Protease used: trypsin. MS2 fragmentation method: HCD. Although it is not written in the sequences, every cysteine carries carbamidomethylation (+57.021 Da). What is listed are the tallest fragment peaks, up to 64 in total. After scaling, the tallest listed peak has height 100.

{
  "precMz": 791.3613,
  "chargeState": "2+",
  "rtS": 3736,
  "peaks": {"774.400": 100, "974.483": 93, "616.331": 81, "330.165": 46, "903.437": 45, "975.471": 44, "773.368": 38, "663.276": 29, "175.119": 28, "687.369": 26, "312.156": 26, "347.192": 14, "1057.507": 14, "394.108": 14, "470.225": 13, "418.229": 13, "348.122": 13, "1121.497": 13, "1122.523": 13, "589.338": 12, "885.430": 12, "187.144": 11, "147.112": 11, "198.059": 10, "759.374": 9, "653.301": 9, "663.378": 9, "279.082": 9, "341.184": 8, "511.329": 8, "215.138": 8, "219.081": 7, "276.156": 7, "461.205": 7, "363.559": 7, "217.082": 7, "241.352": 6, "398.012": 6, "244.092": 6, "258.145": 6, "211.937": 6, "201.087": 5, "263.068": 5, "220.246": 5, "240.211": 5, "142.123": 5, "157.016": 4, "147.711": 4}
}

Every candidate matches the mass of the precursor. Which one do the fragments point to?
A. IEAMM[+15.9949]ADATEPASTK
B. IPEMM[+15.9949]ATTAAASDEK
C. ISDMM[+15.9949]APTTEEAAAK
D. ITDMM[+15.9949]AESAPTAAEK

The answer is D. Matched fragment ions of the b and y series: 2 for A, 2 for B, 1 for C and 13 for D.

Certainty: almost certain
Peak identities: 774.400 y8 | 974.483 y10 | 616.331 y6 | 330.165 b3 | 903.437 y9 | 687.369 y7 | 312.156 b3-H2O | 347.192 y3 | 394.108 internal DMM[+15.9949] | 470.225 internal PTAAE | 418.229 y4 | 348.122 internal TDM | 1121.497 y11 | 885.430 y9-H2O | 187.144 a2 | 147.112 y1 | 279.082 internal MM[+15.9949] | 341.184 internal APTA | 215.138 b2 | 219.081 internal M[+15.9949]A | 276.156 y2 | 461.205 b4 | 217.082 internal TD | 258.145 y2-H2O | 201.087 internal AE